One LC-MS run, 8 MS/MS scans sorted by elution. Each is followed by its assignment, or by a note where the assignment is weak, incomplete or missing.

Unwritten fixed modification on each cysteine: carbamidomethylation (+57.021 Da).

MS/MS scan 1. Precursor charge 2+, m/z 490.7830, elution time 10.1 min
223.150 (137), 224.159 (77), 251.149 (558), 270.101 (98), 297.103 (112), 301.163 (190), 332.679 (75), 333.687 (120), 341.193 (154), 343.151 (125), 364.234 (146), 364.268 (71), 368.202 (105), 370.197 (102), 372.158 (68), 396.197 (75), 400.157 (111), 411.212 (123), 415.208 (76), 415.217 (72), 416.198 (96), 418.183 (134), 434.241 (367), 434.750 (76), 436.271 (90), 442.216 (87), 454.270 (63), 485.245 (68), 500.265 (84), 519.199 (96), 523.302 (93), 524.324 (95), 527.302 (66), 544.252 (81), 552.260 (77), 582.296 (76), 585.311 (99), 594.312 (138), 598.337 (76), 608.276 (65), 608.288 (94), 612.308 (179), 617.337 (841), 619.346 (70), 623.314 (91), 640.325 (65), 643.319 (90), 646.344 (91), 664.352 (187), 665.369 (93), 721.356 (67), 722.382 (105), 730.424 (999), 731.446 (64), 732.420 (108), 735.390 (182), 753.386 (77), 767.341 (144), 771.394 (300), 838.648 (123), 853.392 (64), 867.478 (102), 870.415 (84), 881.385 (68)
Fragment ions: 251.149: b2, 332.679: b5^2, 364.234: b3, 368.202: b6^2, 434.241: y7^2, 454.270: y4, 485.245: internal IYHA, 527.302: b4, 617.337: y5, 646.344: b5-H2O, 664.352: b5, 730.424: y6, 735.390: b6, 867.478: y7
Call: LHIYHAVK - almost certain, 99%
Mass error: -9.1 ppm
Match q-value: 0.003
Protein match: Glutamate--cysteine ligase catalytic subunit (GCLC, P48506)
Residues: 31-38
Taxon: Homo sapiens
Specificity: one end was not made by the enzyme
Order not shown by the fragments: V7-K8

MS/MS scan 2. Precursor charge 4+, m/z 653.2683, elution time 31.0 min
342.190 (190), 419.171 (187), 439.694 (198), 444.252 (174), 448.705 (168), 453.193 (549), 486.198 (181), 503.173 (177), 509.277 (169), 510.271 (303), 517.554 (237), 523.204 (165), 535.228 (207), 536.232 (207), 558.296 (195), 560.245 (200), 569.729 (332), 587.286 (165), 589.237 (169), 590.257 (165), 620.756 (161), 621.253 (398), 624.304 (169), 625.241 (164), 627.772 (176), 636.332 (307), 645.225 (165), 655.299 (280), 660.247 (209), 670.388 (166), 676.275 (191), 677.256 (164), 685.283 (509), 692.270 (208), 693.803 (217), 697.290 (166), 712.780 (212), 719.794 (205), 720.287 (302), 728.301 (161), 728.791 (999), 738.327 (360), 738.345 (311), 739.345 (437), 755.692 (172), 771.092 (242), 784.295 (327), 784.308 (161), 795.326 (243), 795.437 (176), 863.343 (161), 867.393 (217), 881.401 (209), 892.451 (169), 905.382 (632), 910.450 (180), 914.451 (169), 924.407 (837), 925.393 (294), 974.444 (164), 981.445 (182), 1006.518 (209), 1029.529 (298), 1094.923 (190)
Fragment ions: 453.193: b9^2, 486.198: b13^3, 509.277: y5, 624.304: y6, 627.772: b11^2, 660.247: b7-H2O, 676.275: b12-H2O^2, 685.283: b12^2, 719.794: b13-H2O^2, 720.287: b13-NH3^2, 728.791: b13^2, 738.345: y7, 784.308: b14-H2O^2, 863.343: b16-H2O^2, 867.393: y8, 905.382: b9, 924.407: y9, 1094.923: b20^2
Call: SGSHDGHINYWDSETGENDSFAGK - highly likely, 90%
Mass error: -9.6 ppm
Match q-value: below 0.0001
Protein match: WD repeat-containing protein 1 (WDR1, O75083)
Residues: 339-362
Taxon: Homo sapiens
Specificity: one end was not made by the enzyme
Order not shown by the fragments: S1-N9, Y10-W11, E14-T15, F21-K24

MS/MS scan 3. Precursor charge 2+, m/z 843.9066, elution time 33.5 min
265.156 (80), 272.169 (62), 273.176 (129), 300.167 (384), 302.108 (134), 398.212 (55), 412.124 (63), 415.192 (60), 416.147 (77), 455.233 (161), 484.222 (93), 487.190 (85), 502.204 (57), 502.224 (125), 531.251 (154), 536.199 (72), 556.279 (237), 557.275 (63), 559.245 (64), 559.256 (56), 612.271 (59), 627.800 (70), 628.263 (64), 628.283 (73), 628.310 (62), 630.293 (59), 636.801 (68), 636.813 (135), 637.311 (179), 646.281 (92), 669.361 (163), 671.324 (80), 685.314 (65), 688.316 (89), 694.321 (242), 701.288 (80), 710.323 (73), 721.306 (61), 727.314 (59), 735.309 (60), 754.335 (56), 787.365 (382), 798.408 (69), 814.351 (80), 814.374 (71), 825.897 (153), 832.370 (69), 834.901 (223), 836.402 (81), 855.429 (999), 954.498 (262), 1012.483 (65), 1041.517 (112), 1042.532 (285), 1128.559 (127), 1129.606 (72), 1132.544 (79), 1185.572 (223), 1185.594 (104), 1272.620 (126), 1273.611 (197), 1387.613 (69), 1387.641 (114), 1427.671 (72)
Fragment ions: 300.167: b2, 398.212: y3, 415.192: b3, 455.233: y4, 484.222: b4-H2O, 502.224: b4, 531.251: a5, 556.279: y5, 559.256: b5, 627.800: y13-H2O^2, 628.263: b6-H2O, 628.310: y13-NH3^2, 636.813: y13^2, 637.311: y13^2+i, 646.281: b6, 669.361: y6, 685.314: y14-H2O^2, 694.321: y14^2, 787.365: y15^2, 798.408: y7, 814.374: b8-H2O, 832.370: b8, 834.901: p-H2O^2, 855.429: y8, 954.498: y9, 1041.517: y10, 1128.559: y11, 1185.594: y12, 1272.620: y13, 1387.641: y14
Call: LWDSGSSVGEITGHNK - almost certain, 99%
Mass error: -1.3 ppm
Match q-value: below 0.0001
Protein match: WD repeat-containing protein 1 (WDR1, O75083)
Residues: 132-147
Taxon: Homo sapiens
Specificity: one end was not made by the enzyme
Order not shown by the fragments: H14-K16

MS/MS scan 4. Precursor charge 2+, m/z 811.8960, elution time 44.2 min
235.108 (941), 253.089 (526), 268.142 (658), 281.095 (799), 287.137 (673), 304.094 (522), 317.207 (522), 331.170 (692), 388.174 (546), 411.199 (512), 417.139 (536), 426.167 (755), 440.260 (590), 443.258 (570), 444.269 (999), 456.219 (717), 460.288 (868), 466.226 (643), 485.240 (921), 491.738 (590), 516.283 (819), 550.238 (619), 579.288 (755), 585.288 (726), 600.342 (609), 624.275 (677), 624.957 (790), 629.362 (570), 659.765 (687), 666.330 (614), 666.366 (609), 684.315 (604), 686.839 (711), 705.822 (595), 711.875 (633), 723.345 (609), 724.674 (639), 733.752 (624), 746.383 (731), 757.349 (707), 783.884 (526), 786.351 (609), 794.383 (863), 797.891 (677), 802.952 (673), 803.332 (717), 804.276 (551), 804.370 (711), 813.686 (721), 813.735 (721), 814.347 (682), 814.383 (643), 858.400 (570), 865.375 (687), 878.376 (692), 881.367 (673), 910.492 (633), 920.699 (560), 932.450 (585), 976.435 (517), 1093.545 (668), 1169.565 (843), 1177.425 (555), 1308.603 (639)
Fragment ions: 516.283: y5, 629.362: y6, 881.367: b8, 976.435: b9-H2O
Call: TFDSSDEVILKPTGN - about even, 60%

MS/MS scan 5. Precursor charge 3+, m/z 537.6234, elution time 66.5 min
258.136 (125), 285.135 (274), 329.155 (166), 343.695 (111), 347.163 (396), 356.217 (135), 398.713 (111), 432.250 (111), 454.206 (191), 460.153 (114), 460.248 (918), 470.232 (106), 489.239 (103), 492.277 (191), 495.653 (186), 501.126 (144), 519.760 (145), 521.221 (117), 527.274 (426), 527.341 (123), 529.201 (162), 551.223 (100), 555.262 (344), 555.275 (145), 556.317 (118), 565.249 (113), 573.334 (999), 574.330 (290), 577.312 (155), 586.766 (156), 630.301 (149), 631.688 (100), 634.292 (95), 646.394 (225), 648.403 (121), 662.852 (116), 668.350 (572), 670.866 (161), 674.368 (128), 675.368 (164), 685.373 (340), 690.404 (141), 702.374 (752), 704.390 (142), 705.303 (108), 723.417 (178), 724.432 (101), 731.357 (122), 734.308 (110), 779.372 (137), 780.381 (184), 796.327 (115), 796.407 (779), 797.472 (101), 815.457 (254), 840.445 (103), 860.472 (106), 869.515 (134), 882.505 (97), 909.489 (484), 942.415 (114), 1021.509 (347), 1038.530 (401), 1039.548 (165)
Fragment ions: 285.135: internal HF, 329.155: y3-H2O, 347.163: y3, 356.217: internal LEL, 460.248: y4, 555.262: b5, 573.334: y5, 668.350: b6, 670.866: y11^2, 702.374: y6, 779.372: b7-NH3, 796.407: b7, 815.457: y7, 909.489: b8, 1021.509: b9-NH3, 1038.530: b9
Call: NGVHFLQLELIN[Deamidated]GR - highly likely, 95%
Mass error: -5.7 ppm
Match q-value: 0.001
Protein match: Guanine nucleotide-exchange factor SEC12 (PREB, Q9HCU5)
Residues: 43-56
Taxon: Homo sapiens
Order not shown by the fragments: N1-V3, H4-F5, N12-R14

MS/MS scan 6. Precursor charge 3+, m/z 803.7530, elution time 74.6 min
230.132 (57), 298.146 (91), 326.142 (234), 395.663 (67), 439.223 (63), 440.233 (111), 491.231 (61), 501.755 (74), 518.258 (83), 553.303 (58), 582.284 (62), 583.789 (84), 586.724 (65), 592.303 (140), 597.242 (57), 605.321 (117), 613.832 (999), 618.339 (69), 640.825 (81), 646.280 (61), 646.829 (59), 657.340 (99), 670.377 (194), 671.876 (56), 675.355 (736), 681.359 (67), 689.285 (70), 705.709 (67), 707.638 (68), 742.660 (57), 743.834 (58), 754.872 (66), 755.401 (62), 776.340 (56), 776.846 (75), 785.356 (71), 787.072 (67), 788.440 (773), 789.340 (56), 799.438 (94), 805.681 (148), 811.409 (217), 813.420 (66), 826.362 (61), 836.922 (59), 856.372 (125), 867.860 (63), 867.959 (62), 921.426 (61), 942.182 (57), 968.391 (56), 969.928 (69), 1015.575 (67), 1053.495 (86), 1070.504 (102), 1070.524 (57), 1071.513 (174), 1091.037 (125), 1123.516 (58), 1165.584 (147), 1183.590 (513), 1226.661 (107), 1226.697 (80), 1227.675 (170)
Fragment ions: 326.142: internal PNN, 583.789: b11-NH3^2, 592.303: b11^2, 605.321: y11-NH3^2, 613.832: y11^2, 618.339: y5, 640.825: b12^2, 670.377: y12^2, 675.355: y6, 754.872: b14^2, 788.440: y7, 811.409: b15^2, 856.372: b8, 867.959: b16^2, 1015.575: y9, 1053.495: b10-NH3, 1070.504: b10, 1165.584: b11-H2O, 1183.590: b11, 1226.661: y11
Call: ASTQTTHELTIPNNLIGCIIGR - highly likely, 90%
Mass error: -4.6 ppm
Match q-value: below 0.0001
Protein match: Poly(rC)-binding protein 1 (PCBP1, Q15365)
Residues: 276-297
Taxon: Homo sapiens
Specificity: one end was not made by the enzyme
Order not shown by the fragments: A1-E8, L9-T10, C18-R22

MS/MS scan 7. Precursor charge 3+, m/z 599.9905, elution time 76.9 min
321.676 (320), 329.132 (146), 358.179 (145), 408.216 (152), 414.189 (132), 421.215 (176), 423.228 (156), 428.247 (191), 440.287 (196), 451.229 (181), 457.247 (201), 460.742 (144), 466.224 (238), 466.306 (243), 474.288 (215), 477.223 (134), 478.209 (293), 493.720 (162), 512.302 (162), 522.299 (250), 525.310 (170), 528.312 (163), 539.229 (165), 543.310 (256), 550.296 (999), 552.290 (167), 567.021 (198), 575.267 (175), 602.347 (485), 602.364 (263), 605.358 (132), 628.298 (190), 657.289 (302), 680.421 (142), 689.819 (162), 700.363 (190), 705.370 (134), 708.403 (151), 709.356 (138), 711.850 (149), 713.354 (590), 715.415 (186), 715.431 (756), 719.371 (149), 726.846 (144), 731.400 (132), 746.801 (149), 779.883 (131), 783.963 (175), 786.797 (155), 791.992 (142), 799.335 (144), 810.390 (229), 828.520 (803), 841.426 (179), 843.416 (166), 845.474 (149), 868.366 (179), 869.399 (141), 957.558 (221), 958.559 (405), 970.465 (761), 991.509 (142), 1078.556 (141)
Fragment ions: 421.215: b7^2, 451.229: b4, 474.288: y4, 477.223: b8-NH3^2, 522.299: a5, 543.310: y9^2, 550.296: b5, 602.347: y5, 711.850: b12-NH3^2, 713.354: b6, 715.431: y6, 828.520: y7, 841.426: b7, 957.558: y8, 970.465: b8
Call: AIHEVYQELIQDVLK - almost certain, 99%
Mass error: -9.8 ppm
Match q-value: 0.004
Protein match: Differentially expressed in FDCP 6 homolog (DEF6, Q9H4E7)
Residues: 205-219
Taxon: Homo sapiens
Specificity: one end was not made by the enzyme
Order not shown by the fragments: A1-E4, D12-K15

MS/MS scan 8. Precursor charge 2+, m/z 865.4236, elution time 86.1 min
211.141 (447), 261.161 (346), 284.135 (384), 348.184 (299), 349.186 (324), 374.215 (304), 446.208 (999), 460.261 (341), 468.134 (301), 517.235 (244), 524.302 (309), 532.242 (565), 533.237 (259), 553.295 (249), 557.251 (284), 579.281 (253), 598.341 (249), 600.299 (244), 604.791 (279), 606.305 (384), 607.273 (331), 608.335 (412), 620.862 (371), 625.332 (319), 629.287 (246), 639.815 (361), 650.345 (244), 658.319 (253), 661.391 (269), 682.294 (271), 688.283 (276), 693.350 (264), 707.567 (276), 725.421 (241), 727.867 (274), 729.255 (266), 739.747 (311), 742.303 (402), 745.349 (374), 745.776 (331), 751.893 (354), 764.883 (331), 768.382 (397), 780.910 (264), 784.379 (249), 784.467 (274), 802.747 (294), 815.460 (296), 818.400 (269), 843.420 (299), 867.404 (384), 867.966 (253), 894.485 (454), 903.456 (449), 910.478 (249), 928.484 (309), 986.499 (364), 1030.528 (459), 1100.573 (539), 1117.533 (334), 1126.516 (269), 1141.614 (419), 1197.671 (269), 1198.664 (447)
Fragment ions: 446.208: y4, 517.235: y5, 745.349: y7, 784.379: y8-H2O, 910.478: b9-H2O, 928.484: b9
Call: STAPVMDLLGLDAPVAC - about even, 55%

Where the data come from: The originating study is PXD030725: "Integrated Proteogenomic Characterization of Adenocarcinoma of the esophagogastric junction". Derived from Homo sapiens. Conditions of this sample: material: esophagogastric junction tissue. Enzyme used for proteolysis: trypsin. What were the spectra measured on? autoflex.